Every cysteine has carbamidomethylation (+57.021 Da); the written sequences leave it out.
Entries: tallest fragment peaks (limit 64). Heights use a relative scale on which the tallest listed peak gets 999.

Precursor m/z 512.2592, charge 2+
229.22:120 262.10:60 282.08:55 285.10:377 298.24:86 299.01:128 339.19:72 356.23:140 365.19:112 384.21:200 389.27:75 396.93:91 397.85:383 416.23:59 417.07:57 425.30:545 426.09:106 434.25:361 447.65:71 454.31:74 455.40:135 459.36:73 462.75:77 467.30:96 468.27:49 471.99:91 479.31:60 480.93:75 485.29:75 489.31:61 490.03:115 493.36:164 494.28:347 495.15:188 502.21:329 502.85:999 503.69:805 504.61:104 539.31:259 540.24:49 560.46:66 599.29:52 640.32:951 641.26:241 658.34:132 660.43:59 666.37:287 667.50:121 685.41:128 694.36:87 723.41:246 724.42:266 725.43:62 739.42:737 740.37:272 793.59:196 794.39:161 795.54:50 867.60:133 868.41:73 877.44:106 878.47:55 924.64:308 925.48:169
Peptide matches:
1) VGQVTNYDK (confident, 99%)
Modified residues: none
Chemical formula: C44H70N12O16
Calculated monoisotopic mass: 1022.5033 Da
Backbone bonds with an ion: 8 of 8
Protein: DNA-directed RNA polymerase subunit alpha (HNR31_003793, A0A7V9ZA97)
Protein positions: 140-148
Taxon: Thermaerobacillus caldiproteolyticus
Measured neutral mass: 1022.504 Da
Order taken from the database: none
Assignments: 502.85 p-H2O 2+, 640.32 y(5), 739.42 y(6), 425.30 y(3), 285.10 b(3), 434.25 y(7) 2+, 924.64 y(8), 740.37 y(6) M+1, 539.31 y(4), 641.26 y(5) M+1, 384.21 b(4), 925.48 y(8) M+1, 867.60 y(7), 877.44 b(8), 467.30 b(5)-H2O, 462.75 y(8) 2+, 485.29 b(5), 868.41 y(7) M+1, 262.10 y(2), 878.47 b(8) M+1, 599.29 b(6), 540.24 y(4) M+1

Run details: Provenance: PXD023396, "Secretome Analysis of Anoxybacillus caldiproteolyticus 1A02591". Source organism: Thermaerobacillus caldiproteolyticus. Recorded for this sample: strain: 1A02591; material: culture supernatant (secretome); medium: casein medium (0.3% casein, 0.2% yeast extract, artificial seawater, pH 7.5); time: 12 h growth at 55°C; extract: TCA/acetone precipitated proteins, trypsin digest; genome: JAEILW000000000. Digest: trypsin. Run on LTQ Orbitrap Elite, fragmented with CID. Fragment tolerance: 0.5 m/z.